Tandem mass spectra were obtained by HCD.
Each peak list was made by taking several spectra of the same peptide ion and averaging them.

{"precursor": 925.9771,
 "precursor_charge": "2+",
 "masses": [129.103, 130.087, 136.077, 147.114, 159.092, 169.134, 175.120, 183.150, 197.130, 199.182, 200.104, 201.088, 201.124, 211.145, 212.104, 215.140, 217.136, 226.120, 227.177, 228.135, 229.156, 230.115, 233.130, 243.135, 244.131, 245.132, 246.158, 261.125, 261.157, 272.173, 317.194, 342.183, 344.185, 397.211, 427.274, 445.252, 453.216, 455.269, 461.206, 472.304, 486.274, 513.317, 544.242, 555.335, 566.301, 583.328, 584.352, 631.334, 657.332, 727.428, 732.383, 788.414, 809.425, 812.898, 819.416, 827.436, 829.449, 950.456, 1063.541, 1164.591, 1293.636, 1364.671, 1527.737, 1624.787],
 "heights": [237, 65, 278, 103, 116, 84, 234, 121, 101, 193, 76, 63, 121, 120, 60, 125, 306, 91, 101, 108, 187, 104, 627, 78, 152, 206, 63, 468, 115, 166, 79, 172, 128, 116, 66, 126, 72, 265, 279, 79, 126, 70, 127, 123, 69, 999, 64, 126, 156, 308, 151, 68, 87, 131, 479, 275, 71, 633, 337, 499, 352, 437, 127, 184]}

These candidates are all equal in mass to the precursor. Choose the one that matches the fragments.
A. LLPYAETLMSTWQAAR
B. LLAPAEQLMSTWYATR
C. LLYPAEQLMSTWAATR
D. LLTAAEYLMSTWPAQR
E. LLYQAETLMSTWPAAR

A
b and y ions matched to peaks: 16 for A, 4 for B, 7 for C, 5 for D and 9 for E.

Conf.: confident
Explained peaks:
950.456 y8
1164.591 y10
819.416 y7
1364.671 y12
1293.636 y11
1063.541 y9
461.206 internal PYAE
136.077 imm Y
175.120 y1
199.182 a2
1624.787 y14
732.383 y6
812.898 y14²⁺
344.185 internal ETL
1527.737 y13
631.334 y5
445.252 y4
159.092 imm W
227.177 b2
317.194 y3
246.158 y2